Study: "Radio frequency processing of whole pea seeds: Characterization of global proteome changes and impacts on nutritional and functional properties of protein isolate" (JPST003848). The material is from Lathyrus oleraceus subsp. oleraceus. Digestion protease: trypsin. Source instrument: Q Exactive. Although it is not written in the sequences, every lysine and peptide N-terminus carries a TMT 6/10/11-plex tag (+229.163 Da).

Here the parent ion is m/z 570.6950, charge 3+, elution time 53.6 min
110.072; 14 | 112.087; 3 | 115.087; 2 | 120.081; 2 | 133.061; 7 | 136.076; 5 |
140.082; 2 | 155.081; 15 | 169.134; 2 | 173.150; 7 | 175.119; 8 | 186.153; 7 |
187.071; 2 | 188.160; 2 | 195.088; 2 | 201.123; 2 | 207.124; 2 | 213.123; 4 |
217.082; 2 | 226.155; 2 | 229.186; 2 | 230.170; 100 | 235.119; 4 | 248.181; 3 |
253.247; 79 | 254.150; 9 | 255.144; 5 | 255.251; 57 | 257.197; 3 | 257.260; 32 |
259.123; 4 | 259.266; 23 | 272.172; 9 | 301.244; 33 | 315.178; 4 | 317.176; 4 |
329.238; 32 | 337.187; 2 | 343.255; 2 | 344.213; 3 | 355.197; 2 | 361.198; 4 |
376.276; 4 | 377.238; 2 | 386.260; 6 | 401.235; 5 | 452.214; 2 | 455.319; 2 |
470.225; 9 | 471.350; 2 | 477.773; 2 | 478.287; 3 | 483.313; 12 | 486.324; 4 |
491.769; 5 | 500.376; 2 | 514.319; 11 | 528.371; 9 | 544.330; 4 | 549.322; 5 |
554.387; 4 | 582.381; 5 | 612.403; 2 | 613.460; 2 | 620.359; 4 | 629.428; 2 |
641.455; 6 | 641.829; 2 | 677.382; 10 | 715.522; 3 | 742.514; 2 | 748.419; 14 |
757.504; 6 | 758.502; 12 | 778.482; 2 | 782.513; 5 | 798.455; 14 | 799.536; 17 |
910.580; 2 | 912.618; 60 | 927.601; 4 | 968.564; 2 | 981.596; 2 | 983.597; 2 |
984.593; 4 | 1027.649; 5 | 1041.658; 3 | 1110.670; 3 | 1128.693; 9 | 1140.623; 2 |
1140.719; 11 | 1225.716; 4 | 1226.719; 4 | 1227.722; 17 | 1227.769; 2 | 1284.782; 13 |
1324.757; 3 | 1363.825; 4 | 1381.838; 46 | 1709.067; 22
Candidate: VPGVTDIGLKPR
Estimated probability: 0.99
Chemical formula: C72[13C]8H138N18[15N]2O20
Monoisotopic mass: 1709.0605 Da
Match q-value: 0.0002
Protein: Altered inheritance of mitochondria protein 1 (KIW84_011109, A0A9D5BC66)
Protein positions: 293-304
Organism: Pisum sativum
Precursor neutral mass: 1709.063 Da
Interpreted peaks: [(175.119, "y1"), (272.172, "y2"), (629.428, "y3"), (742.514, "y4"), (799.536, "y5"), (912.618, "y6"), (1027.649, "y7"), (1128.693, "y8"), (1227.769, "y9"), (1284.782, "y10"), (1381.838, "y11"), (329.238, "b1"), (483.313, "b3"), (582.381, "b4"), (798.455, "b6"), (968.564, "b8"), (255.144, "y2-NH3"), (612.403, "y3-NH3"), (782.513, "y5-NH3"), (1363.825, "y11-H2O"), (301.244, "a1"), (455.319, "a3"), (554.387, "a4"), (254.150, "internal-PGV"), (355.197, "internal-PGVT"), (470.225, "internal-PGVTD"), (528.371, "internal-GLK"), (641.455, "internal-IGLK"), (112.087, "Imm-R-NH3"), (230.170, "intact tag")]